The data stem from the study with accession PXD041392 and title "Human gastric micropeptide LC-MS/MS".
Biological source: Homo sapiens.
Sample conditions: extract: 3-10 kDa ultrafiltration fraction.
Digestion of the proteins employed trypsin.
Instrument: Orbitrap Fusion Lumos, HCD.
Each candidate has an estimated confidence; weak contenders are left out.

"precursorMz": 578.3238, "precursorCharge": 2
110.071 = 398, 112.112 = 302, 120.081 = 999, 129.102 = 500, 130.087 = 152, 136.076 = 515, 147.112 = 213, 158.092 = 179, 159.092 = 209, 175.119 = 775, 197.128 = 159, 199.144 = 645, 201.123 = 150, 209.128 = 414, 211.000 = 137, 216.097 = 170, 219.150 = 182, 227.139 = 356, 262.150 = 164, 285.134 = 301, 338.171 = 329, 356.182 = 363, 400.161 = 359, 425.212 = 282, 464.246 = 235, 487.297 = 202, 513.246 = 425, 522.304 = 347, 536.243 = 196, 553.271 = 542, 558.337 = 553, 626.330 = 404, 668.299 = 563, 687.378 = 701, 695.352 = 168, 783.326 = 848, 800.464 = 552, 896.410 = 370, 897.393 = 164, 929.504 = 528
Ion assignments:
  175.119 y1
  487.297 y4
  558.337 y5
  687.378 y6
  800.464 y7
  929.504 y8
  227.139 b2
  356.182 b3
  158.092 y1-NH3
  209.128 b2-H2O
  338.171 b3-H2O
  112.112 a1
  199.144 a2
Rank 1: [+26.0157]-LSELEAALQR (very likely)
Calculated monoisotopic mass: 1154.6295 Da; Precursor error: +3.0 ppm; Bond coverage: 6 of 9; Protein: Keratin, type II cytoskeletal 8 (KRT8, P05787); Species: Homo sapiens; Residues the ladder does not order: L1-S2, A7-Q9